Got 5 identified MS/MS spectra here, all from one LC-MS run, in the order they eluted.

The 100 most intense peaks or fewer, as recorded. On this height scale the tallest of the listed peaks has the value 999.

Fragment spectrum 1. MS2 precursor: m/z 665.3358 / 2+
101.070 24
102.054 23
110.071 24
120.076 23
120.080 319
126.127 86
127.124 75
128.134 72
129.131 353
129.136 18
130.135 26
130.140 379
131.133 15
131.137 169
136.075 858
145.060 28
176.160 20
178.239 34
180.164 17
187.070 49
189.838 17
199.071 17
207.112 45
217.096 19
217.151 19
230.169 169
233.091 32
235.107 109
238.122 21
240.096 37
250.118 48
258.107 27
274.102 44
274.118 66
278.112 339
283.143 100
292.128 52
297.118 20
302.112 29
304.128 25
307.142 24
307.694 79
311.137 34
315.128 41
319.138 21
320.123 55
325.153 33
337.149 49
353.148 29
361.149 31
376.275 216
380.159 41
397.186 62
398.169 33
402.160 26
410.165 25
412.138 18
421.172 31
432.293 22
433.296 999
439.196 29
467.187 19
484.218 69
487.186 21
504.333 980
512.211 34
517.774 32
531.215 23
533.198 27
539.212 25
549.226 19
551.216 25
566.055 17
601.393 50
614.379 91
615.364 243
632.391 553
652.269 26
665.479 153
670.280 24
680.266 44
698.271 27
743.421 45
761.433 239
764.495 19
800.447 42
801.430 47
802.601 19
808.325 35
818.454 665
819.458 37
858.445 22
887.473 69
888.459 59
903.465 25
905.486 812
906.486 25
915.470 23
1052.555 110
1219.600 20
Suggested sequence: GGYFSGEQAGK(tmt)
Estimated confidence: 99%
Precursor error: +0.5 ppm
Share of listed intensity explained: 88%
Protein match: Acyl-coenzyme A oxidase (ACOX3, A0ABI7Z2U2)
Species: Felis catus
Fragment annotation: y1 +K(tmt) at 376.275, y2 +G at 433.296, y3 +A at 504.333, y4 +Q at 632.391, y5 +E at 761.433, y6 +G at 818.454, y7 +S at 905.486, y8 +F at 1052.555, b3 +GGY at 278.112, b5 +FS at 512.211, b7 +GE at 698.271, y4-H2O at 614.379, y4-NH3 at 615.364, y5-H2O at 743.421, y6-H2O at 800.447, y6-NH3 at 801.430, y7-H2O at 887.473, y7-NH3 at 888.459, y8-H2O 2+ at 517.774, b7-H2O at 680.266, b8-H2O at 808.325, a3 at 250.118, a5 at 484.218, a7 at 670.280, SG internal at 145.060, GE internal at 187.070, FS-CO internal at 207.112, FS-H2O internal at 217.096, FS internal at 235.107, EQ-H2O internal at 240.096, EQ internal at 258.107, SGE internal at 274.102, FSG-H2O internal at 274.118, YF-CO internal at 283.143, FSG internal at 292.128, GEQ-H2O internal at 297.118, YF internal at 311.137, GEQ internal at 315.128, YFS-H2O internal at 380.159, YFS internal at 398.169, SGEQ internal at 402.160, FSGE internal at 421.172, Q immonium at 101.070, E immonium at 102.054, F immonium at 120.080, Y immonium at 136.075, tag ion at 230.169, reporter ion at 126.127, reporter ion at 127.124, reporter ion at 128.134, reporter ion at 129.131, reporter ion at 129.136, reporter ion at 130.135, reporter ion at 130.140, reporter ion at 131.133, reporter ion at 131.137, y6 13C at 819.458, y7 13C at 906.486

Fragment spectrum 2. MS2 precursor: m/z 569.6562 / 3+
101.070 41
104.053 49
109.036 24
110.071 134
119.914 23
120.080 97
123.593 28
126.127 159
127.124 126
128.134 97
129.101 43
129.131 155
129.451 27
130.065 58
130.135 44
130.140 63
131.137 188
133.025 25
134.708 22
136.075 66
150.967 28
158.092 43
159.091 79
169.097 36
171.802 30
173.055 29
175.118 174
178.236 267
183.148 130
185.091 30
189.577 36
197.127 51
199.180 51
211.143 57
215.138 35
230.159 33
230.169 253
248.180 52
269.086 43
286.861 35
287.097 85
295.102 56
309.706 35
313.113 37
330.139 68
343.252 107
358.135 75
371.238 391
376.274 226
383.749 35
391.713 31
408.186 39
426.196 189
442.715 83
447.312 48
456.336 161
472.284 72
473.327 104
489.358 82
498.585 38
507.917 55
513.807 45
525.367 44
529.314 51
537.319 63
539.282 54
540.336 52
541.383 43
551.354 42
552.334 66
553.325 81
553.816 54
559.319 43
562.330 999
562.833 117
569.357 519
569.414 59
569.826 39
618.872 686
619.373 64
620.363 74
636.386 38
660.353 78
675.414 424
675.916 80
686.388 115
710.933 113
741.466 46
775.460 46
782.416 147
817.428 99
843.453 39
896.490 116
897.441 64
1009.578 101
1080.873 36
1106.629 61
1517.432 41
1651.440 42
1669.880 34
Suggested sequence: GDNALLPIGDLRPVTR
Estimated confidence: 99%
Precursor error: -0.4 ppm
Share of listed intensity explained: 51%
Protein match: Intercellular adhesion molecule 1 (ICAM1, A0ABI7Z913)
Species: Felis catus
Fragment annotation: y1 +R at 175.118, y4 +PVT at 472.284, y6 +LR at 741.466, y6 2+ at 371.238, y9 2+ +IGD at 513.807, y10 2+ +P at 562.330, y11 2+ +L at 618.872, y12 2+ +L at 675.414, y13 2+ +A at 710.933, b2 +GD at 173.055, b3 +N at 287.097, b4 +A at 358.135, y1-NH3 at 158.092, y8-NH3 at 896.490, y9-NH3 at 1009.578, y10-NH3 at 1106.629, y10-H2O 2+ at 553.325, y10-NH3 2+ at 553.816, b3-H2O at 269.086, a4 at 330.139, LP-CO internal at 183.148, PV internal at 197.127, LP internal at 211.143, reporter ion at 126.127, reporter ion at 127.124, reporter ion at 128.134, reporter ion at 129.131, reporter ion at 130.135, reporter ion at 130.140, reporter ion at 131.137, y10 2+ 13C at 562.833, y11 2+ 13C at 619.373, y12 2+ 13C at 675.916

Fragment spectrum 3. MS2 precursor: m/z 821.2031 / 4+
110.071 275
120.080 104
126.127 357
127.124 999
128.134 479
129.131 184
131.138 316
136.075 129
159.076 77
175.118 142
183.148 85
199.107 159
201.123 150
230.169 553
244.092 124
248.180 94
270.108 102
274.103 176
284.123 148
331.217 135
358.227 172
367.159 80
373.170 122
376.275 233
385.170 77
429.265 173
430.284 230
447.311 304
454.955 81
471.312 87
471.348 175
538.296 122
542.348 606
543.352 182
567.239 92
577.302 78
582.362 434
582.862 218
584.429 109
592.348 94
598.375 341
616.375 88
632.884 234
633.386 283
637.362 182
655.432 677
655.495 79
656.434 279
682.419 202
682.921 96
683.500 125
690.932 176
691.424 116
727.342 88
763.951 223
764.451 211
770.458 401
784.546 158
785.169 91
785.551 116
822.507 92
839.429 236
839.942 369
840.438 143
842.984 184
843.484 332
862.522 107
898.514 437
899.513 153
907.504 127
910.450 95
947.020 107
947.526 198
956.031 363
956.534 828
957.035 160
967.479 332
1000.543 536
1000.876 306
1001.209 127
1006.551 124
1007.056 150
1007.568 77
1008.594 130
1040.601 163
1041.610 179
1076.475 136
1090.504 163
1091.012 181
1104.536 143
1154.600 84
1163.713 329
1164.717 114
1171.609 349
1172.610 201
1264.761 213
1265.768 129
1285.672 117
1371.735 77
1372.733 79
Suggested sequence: (tmt)-QALLN(deam)QTGDVTPEGTYVTPFK(tmt)DAK(tmt)
Estimated confidence: 99%
Precursor error: +1.0 ppm
Share of listed intensity explained: 59%
Protein match: Acyl-coenzyme A oxidase (ACOX3, A0ABI7Z2U2)
Species: Felis catus
Fragment annotation: y1 +K(tmt) at 376.275, y2 +A at 447.311, y6 at 1163.713, y6 2+ at 582.362, y7 +T at 1264.761, y7 2+ at 632.884, y8 2+ +V at 682.419, y9 2+ +Y at 763.951, y11 2+ +GT at 842.984, y12 2+ +E at 907.504, y13 2+ +P at 956.031, y14 2+ +T at 1006.551, b1 +(tmt)-Q at 358.227, b2 +A at 429.265, b3 +L at 542.348, b4 +L at 655.432, b5 +N(deam) at 770.458, b6 +Q at 898.514, b9 +TGD at 1171.609, b11 +VT at 1371.735, y2-NH3 at 430.284, y13-H2O 2+ at 947.020, y13-NH3 2+ at 947.526, TGD internal at 274.103, PEG internal at 284.123, TGDV internal at 373.170, TPEG internal at 385.170, F immonium at 120.080, Y immonium at 136.075, tag ion at 230.169, reporter ion at 126.127, reporter ion at 127.124, reporter ion at 128.134, reporter ion at 129.131, reporter ion at 131.138, b3 13C at 543.352, y6 2+ 13C at 582.862, y7 2+ 13C at 633.386, b4 13C at 656.434, y8 2+ 13C at 682.921, y9 2+ 13C at 764.451, y11 2+ 13C at 843.484, b6 13C at 899.513, y14 2+ 13C at 1007.056, y6 13C at 1164.717, b9 13C at 1172.610, y7 13C at 1265.768, b11 13C at 1372.733

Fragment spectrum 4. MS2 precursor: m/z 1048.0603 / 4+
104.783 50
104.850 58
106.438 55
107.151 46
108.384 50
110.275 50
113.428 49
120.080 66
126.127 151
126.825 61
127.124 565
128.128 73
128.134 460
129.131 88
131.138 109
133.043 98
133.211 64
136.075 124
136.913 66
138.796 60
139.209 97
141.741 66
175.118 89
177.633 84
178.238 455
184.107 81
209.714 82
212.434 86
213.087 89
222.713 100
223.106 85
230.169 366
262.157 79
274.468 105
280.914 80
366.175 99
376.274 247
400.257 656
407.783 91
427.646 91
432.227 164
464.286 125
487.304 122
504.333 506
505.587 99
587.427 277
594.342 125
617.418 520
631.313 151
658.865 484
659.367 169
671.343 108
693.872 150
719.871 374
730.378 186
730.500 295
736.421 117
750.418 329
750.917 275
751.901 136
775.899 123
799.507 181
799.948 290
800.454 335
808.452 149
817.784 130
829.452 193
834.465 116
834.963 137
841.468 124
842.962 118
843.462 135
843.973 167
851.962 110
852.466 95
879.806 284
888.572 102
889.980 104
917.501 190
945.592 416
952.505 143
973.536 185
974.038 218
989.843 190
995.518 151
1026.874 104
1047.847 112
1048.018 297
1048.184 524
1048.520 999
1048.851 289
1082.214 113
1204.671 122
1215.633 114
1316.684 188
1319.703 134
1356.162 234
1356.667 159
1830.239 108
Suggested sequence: (tmt)-K(tmt)PDQPYEWLSYK(tmt)EVADMSEC(cam)VGSALIQK(tmt) selected as M+1
Estimated confidence: 99%
Share of listed intensity explained: 44%
Protein match: Long-chain-fatty-acid--CoA ligase (ACSL1, A0ABI7X0R7)
Species: Felis catus
Fragment annotation: y1 +K(tmt) at 376.274, y2 +Q at 504.333, y3 +I at 617.418, y4 +L at 730.500, y6 +SA at 888.572, y7 +G at 945.592, b1 +(tmt)-K(tmt) at 587.427, b3 +PD at 799.507, b3 2+ at 400.257, b4 2+ +Q at 464.286, b6 2+ +PY at 594.342, b7 2+ +E at 658.865, b8 2+ +W at 751.901, b9 2+ +L at 808.452, b10 2+ +S at 851.962, b14 3+ at 817.784, b15 3+ +A at 841.468, b16 3+ +D at 879.806, b18 3+ +MS at 952.505, b19 3+ +E at 995.518, y2-NH3 at 487.304, b10-H2O 2+ at 842.962, PD internal at 213.087, C(cam) immonium at 133.043, Y immonium at 136.075, tag ion at 230.169, reporter ion at 126.127, reporter ion at 127.124, reporter ion at 128.128, reporter ion at 128.134, reporter ion at 129.131, reporter ion at 131.138, b7 2+ 13C at 659.367, b10-H2O 2+ 13C at 843.462, b10 2+ 13C at 852.466

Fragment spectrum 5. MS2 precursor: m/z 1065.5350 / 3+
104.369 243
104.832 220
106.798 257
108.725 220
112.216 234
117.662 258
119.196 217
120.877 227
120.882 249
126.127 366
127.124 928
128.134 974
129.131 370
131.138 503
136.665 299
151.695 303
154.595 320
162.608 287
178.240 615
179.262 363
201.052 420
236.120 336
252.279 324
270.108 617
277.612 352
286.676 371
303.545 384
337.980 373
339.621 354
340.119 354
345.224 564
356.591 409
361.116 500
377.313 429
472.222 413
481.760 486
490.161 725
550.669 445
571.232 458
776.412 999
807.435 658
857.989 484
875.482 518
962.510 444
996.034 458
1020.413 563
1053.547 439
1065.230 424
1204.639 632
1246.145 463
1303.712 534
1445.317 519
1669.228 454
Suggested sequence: (tmt)-GLNFDVSLEVGQGPGAGDDTEVYIADLGR selected as M+1
Estimated confidence: 90%
Share of listed intensity explained: 32%
Protein match: Polymeric immunoglobulin receptor (PIGR, A0ABI7W8F2)
Species: Felis catus
Fragment annotation: y3 +LGR at 345.224, y7 at 807.435, b5 at 776.412, b6 +V at 875.482, b7 +S at 962.510, b9 +LE at 1204.639, b10 +V at 1303.712, reporter ion at 126.127, reporter ion at 127.124, reporter ion at 128.134, reporter ion at 129.131, reporter ion at 131.138

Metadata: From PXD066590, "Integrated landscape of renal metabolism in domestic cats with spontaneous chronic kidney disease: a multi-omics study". Sampled organism(s): Felis catus. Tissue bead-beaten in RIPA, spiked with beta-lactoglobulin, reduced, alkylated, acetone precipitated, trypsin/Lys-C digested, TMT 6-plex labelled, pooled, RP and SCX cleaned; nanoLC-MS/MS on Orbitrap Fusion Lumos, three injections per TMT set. Digestion protease: trypsin. Acquisition was done on Orbitrap Fusion Lumos.